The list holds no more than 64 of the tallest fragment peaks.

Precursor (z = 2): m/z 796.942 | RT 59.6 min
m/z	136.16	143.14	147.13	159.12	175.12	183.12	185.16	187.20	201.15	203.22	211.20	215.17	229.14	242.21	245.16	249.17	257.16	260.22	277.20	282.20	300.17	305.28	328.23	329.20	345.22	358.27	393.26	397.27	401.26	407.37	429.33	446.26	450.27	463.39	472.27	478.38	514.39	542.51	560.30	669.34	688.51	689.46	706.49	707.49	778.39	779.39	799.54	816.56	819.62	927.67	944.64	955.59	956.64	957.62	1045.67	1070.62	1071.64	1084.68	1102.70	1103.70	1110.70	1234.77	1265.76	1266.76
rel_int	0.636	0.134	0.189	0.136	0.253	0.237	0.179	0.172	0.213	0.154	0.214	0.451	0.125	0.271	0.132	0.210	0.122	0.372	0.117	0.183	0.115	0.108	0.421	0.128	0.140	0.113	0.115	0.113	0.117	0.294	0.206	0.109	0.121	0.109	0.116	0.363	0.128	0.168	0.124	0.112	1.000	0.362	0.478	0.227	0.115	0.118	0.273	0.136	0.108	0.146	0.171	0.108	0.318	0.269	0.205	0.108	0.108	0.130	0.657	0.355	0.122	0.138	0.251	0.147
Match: VDLYGTQQPIAFLK (confident)
Chemical formula: C75H117N17O21
Cleavages seen: 11 of 13
Protein match: Dynein heavy chain, putative (Tb04.5E12.710, Q580B5)
Position in protein: 2468-2481
Precursor neutral mass: 1591.869 Da
Peak labels:
136.16,Imm-Y
147.13,y1
187.20,a2
215.17,b2
242.21,y2-18
260.22,y2
300.17,a3
328.23,b3
407.37,y3
463.39,a4
478.38,y4
688.51,y6
689.46,y6 13C
799.54,y7-17
816.56,y7
944.64,y8
1045.67,y9
1084.68,y10-18
1102.70,y10
1103.70,y10 13C
1265.76,y11
1266.76,y11 13C

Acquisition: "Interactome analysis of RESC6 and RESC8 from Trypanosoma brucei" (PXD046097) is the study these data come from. The specimen is from Trypanosoma brucei. Biotin labelling (100 µM, 20 min), mitochondrial isolation, streptavidin bead pulldown, SDS-aided on-bead precipitation and trypsin digestion; nano-LC on a 65 cm CSH C18 column, Orbitrap Fusion Lumos, DDA with HCD and ion trap MS2. Experimental condition: strain: procyclic form 29-13; material: mitochondrial extract; extract: streptavidin pulldown of biotinylated proteins; genotype: RESC8-TurboID, RESC14 RNAi. Enzyme: trypsin. Instrument: Orbitrap Fusion Lumos; fragmentation: HCD. Fragment masses are of low resolution, good to about 0.5 m/z.